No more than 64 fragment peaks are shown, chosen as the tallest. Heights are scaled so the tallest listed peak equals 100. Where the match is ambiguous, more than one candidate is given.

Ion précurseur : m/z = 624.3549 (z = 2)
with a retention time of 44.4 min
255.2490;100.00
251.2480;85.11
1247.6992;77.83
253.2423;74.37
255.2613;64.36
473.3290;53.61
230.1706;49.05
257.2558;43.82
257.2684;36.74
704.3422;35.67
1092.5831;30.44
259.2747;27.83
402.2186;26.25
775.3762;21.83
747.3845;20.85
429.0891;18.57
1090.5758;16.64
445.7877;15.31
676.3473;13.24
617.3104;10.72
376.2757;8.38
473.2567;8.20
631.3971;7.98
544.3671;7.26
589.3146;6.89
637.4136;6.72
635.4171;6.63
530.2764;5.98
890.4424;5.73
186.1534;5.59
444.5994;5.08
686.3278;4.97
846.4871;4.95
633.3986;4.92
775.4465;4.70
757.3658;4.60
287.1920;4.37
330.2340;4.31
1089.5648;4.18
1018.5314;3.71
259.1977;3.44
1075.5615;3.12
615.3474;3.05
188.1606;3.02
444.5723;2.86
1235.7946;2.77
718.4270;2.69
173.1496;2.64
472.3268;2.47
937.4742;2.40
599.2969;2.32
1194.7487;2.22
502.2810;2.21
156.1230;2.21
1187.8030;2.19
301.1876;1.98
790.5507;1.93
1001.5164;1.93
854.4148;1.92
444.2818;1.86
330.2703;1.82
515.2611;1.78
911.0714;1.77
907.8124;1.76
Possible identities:
- (+229.16)-GDAGSSAPK(+229.16), probability 0.99
PTMs: a TMT 6/10/11-plex tag on the N-terminus and a TMT 6/10/11-plex tag on K9; Elemental formula: C47[13C]8H92N12[15N]2O18; Calculated mass: 1246.6923 Da; Matched intensity: 40%; Bond coverage: 8 of 8; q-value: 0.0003; Source protein: Intersectin-1 (A0A3Q2E8C0); Taxon: Cyprinodon variegatus; Stretches of unproven order: none
Fragment assignments:
230.1706 intact tag
259.1977 a1
287.1920 b1
376.2757 y1
402.2186 b2
473.2567 b3
473.3290 y2
502.2810 a4
530.2764 b4
544.3671 y3
589.3146 a5
599.2969 b5-H2O
615.3474 prec-H2O^2+
617.3104 b5
631.3971 y4
676.3473 a6
686.3278 b6-H2O
704.3422 b6
718.4270 y5
747.3845 a7
757.3658 b7-H2O
775.3762 b7
775.4465 y6
846.4871 y7
854.4148 b8-H2O
1247.6992 prec

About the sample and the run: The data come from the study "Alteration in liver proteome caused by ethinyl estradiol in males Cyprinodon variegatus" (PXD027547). The material is from Cyprinodon variegatus. Experimental condition: run type: fraction series; material: liver; sex: male; TMT mix: 5 ethinyl estradiol 100 ng/L pools and 5 solvent control (DMSO) pools; time: 7 days exposure. The sample was digested using trypsin. What were the spectra measured on? LTQ Orbitrap Elite.